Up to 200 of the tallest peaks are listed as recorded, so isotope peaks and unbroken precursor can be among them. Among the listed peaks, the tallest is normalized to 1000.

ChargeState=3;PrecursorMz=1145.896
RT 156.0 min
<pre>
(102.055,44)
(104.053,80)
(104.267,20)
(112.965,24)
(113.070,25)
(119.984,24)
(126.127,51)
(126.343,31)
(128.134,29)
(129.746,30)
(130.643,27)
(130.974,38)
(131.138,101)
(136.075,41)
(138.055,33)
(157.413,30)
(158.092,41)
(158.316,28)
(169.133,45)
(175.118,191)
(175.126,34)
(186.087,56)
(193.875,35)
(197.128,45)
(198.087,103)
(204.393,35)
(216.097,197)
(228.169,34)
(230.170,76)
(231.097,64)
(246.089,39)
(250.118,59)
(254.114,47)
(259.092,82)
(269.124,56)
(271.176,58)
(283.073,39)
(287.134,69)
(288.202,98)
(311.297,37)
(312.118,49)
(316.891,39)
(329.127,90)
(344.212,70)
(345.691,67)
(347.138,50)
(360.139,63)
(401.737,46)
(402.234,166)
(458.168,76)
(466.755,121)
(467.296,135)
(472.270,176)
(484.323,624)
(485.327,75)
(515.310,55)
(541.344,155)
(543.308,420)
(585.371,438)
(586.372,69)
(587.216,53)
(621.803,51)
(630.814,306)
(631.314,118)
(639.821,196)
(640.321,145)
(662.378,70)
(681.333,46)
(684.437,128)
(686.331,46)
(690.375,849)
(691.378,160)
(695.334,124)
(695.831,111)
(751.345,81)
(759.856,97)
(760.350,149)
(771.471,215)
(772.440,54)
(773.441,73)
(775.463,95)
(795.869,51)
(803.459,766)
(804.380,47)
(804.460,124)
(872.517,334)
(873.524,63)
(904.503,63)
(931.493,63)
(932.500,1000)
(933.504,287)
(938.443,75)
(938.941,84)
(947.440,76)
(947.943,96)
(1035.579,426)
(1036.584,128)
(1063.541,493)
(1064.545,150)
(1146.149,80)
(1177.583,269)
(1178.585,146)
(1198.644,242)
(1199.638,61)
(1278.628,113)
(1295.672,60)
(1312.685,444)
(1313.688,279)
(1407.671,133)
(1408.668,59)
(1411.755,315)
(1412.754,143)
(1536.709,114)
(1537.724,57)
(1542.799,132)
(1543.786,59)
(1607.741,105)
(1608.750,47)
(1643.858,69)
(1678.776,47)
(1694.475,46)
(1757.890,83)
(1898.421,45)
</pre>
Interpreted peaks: {"102.055": "immonium E", "104.053": "immonium M", "126.127": "tag reporter", "128.134": "tag reporter", "131.138": "tag reporter", "136.075": "immonium Y", "158.092": "y(1)-NH3", "169.133": "int PV-CO", "175.118": "y(1)", "186.087": "int AN", "197.128": "int PV", "198.087": "int NT-H2O", "216.097": "int NT", "230.170": "whole tag", "231.097": "int TE", "246.089": "int MN", "259.092": "int EE", "269.124": "int ANT-H2O", "271.176": "y(2)-NH3", "287.134": "int ANT", "288.202": "y(2)", "329.127": "int MNT-H2O", "344.212": "b(1)", "347.138": "int MNT", "360.139": "int TEE", "467.296": "y(4)-NH3", "472.270": "b(2)", "484.323": "y(4)", "485.327": "y(4) 13C", "515.310": "a(3)", "543.308": "b(3)", "585.371": "y(5)", "586.372": "y(5) 13C", "662.378": "a(4)", "684.437": "y(6)", "690.375": "b(4)", "691.378": "b(4) 13C", "771.471": "y(7)", "775.463": "a(5)", "803.459": "b(5)", "804.460": "b(5) 13C", "872.517": "y(8)", "873.524": "y(8) 13C", "904.503": "a(6)", "932.500": "b(6)", "933.504": "b(6) 13C", "1035.579": "y(9)", "1036.584": "y(9) 13C", "1063.541": "b(7)", "1064.545": "b(7) 13C", "1177.583": "b(8)", "1178.585": "b(8) 13C", "1198.644": "y(10)", "1199.638": "y(10) 13C", "1278.628": "b(9)", "1312.685": "y(11)", "1313.688": "y(11) 13C", "1407.671": "b(10)", "1408.668": "b(10) 13C", "1411.755": "y(12)", "1412.754": "y(12) 13C", "1536.709": "b(11)", "1537.724": "b(11) 13C", "1542.799": "y(13)", "1607.741": "b(12)", "1608.750": "b(12) 13C", "1678.776": "b(13)", "1757.890": "y(15)"}
Top candidate: (+229.16)-NQAFIEMNTEEAANTMVNYYTSVTPVLR
Confidence: 0.99
PTMs: a TMT 6/10/11-plex tag on the N-terminus | Molecular formula: C147[13C]4H236N37[15N]O49S2 | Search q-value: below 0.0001 | Protein match: Polypyrimidine tract-binding protein 1 (PTBP1, A0ABI8A651) | Measured neutral mass: 3434.666 Da | Residues the ladder does not order: N14-T15, P25-V26

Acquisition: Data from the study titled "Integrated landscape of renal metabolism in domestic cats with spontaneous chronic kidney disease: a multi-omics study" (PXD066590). Organism: Felis catus. Enzyme used for proteolysis: trypsin. Spectra were acquired on Orbitrap Fusion Lumos.